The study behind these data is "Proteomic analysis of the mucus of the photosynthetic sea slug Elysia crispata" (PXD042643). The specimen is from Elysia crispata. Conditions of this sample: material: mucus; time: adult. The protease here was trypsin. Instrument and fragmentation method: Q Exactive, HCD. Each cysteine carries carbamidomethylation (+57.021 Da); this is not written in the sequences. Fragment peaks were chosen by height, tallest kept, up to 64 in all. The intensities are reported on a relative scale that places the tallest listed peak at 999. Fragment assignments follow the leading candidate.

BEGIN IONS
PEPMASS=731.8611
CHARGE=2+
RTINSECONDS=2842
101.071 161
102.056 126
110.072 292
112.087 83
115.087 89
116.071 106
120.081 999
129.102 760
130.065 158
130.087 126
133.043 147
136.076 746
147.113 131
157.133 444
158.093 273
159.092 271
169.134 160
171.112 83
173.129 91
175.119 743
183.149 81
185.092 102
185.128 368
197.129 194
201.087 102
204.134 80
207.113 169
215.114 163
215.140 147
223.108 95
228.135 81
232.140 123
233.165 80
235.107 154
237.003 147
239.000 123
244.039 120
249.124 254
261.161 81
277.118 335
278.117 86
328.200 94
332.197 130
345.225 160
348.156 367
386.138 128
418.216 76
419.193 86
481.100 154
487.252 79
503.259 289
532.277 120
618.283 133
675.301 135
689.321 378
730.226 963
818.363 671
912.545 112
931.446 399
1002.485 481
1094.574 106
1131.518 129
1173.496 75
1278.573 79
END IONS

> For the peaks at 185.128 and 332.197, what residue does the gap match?
Between the peaks lies a gap of 147.069, matching phenylalanine (F), for which the residue mass is 147.068.

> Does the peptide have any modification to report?
No, none.

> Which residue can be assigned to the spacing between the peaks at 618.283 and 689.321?
Gap of 71.038 observed, consistent with residue mass 71.037 for alanine (A).

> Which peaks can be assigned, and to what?
101.071 Imm-Q | 102.056 Imm-E | 112.087 Imm-R-NH3 | 120.081 Imm-F | 157.133 a2+ | 158.093 y1-NH3+ | 175.119 y1+ | 185.128 b2+ | 332.197 b3+ | 348.156 internal FEA | 503.259 y4+ | 532.277 b5+ | 618.283 y5+ | 689.321 y6+ | 818.363 y7+ | 931.446 y8+ | 1002.485 y9+ | 1131.518 y10+

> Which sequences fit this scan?
ALFEAIEADQAER (prob. 0.99)

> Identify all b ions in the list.
b2, b3 and b5.

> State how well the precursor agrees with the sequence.
The calculated value is m/z 731.8623, and the resulting error is -1.6 ppm.

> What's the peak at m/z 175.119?
For m/z 175.119, the assignment is y1+: the last residue (R), charge 1+.

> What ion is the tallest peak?
m/z: 120.081 | Ion: Imm-F | Description: the immonium ion of phenylalanine